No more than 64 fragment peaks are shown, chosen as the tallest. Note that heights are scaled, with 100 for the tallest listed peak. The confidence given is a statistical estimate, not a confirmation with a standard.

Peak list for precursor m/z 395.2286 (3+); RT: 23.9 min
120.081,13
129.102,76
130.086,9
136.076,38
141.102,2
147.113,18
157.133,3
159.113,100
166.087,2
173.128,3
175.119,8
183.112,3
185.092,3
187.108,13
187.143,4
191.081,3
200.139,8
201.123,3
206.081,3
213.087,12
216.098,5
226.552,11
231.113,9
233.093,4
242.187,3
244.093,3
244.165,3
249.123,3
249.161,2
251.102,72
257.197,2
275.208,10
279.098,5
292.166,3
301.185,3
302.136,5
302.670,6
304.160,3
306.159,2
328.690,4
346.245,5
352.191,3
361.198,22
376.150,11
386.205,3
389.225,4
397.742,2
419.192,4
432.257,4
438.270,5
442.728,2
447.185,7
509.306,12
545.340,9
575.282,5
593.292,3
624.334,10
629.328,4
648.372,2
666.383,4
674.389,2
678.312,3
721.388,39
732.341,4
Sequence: EFIKEVYKK
Match confidence: almost certain
Other candidates: none close
PTMs: none; Molecular formula: C57H90N12O15; Monoisotopic mass: 1182.6649 Da; Share of listed intensity explained: 29%; Bonds covered: 5 of 8; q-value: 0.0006; Organism: Fervidobacterium pennivorans
Labelled peaks: 129.102 (y1-18) | 136.076 (imm Y) | 147.113 (y1) | 120.081 (imm F) | 275.208 (y2) | 130.086 (y1-17) | 438.270 (y3) | 389.225 (p-18^3) | 629.328 (b5-18) | 666.383 (y5) | 249.123 (a2) | 257.197 (y2-18) | 397.742 (y6^2) | 648.372 (y5-18)

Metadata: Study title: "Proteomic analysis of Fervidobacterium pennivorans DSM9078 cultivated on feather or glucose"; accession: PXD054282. Derived from Fervidobacterium pennivorans DSM 9078. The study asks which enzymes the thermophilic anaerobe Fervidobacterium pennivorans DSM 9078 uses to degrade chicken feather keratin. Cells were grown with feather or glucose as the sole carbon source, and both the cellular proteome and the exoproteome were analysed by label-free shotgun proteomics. Conditions of this sample: strain: DSM 9078; genome: CP003260. Proteolysis was carried out with trypsin. Instrument used: Orbitrap Exploris 480.